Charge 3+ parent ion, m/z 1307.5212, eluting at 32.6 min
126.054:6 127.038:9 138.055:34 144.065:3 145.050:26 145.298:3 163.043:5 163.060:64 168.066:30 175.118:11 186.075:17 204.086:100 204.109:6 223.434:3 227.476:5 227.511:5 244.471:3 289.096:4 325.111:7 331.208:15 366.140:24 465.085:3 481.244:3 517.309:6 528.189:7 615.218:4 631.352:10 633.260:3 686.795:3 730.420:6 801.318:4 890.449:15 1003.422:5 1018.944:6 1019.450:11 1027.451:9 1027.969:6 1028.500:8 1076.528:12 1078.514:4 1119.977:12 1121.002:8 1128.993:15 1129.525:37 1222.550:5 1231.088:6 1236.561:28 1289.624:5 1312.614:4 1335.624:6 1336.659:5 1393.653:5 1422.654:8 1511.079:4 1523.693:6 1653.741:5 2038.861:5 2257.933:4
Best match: QC[Carbamidomethyl]N[Glycan:HexNAc2Hex9]QTSVC[Carbamidomethyl]WC[Carbamidomethyl]VNSVGVR selected as M+2
Posterior probability: 0.90
Alternatives: none
Modifications: carbamidomethylation on C2, an N-glycan of composition HexNAc2Hex9 on N3, carbamidomethylation on C8 and carbamidomethylation on C10
Calculated monoisotopic mass: 3917.5270 Da
Explained intensity: 56%
Backbone bonds with an ion: 12 of 16
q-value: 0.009
From protein: Tumor-associated calcium signal transducer 2 (TACSTD2, F1MSN2)
Residues: 114-130
Organism: Bos taurus
Measured neutral mass: 3919.542 Da (M+2 peak)
Peaks accounted for:
126.054 6 unassigned
127.038 9 unassigned
138.055 34 oxonium HexNAc fragment
144.065 3 oxonium HexNAc fragment
145.050 26 unassigned
145.298 3 unassigned
163.043 5 unassigned
163.060 64 unassigned
168.066 30 oxonium HexNAc-2H2O
175.118 11 y1
186.075 17 oxonium HexNAc-H2O
204.086 100 oxonium HexNAc
204.109 6 unassigned
223.434 3 unassigned
227.476 5 unassigned
227.511 5 unassigned
244.471 3 unassigned
289.096 4 b2
325.111 7 unassigned
331.208 15 y3
366.140 24 oxonium HexHexNAc
465.085 3 unassigned
481.244 3 unassigned
517.309 6 y5
528.189 7 oxonium Hex2HexNAc
615.218 4 b5-NH3
631.352 10 y6
633.260 3 unassigned
686.795 3 unassigned
730.420 6 y7
801.318 4 b7-NH3
890.449 15 y8
1003.422 5 unassigned
1018.944 6 unassigned
1019.450 11 unassigned
1027.451 9 Y0²⁺
1027.969 6 unassigned
1028.500 8 unassigned
1076.528 12 y9
1078.514 4 unassigned
1119.977 12 unassigned
1121.002 8 unassigned
1128.993 15 Y1²⁺
1129.525 37 unassigned
1222.550 5 unassigned
1231.088 6 unassigned
1236.561 28 y10
1289.624 5 unassigned
1312.614 4 unassigned
1335.624 6 y11
1336.659 5 unassigned
1393.653 5 unassigned
1422.654 8 y12
1511.079 4 unassigned
1523.693 6 y13
1653.741 5 unassigned
2038.861 5 unassigned
2257.933 4 unassigned

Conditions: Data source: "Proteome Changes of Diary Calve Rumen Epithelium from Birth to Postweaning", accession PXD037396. In terms of species, the sample is from Bos taurus. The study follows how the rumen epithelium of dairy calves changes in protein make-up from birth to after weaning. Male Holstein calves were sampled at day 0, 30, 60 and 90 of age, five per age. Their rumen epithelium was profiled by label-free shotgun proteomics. The sample: strain: Holstein; material: rumen epithelium. The peptides come from proteins digested with trypsin. Fragmentation was carried out by HCD, with Q Exactive HF as the instrument.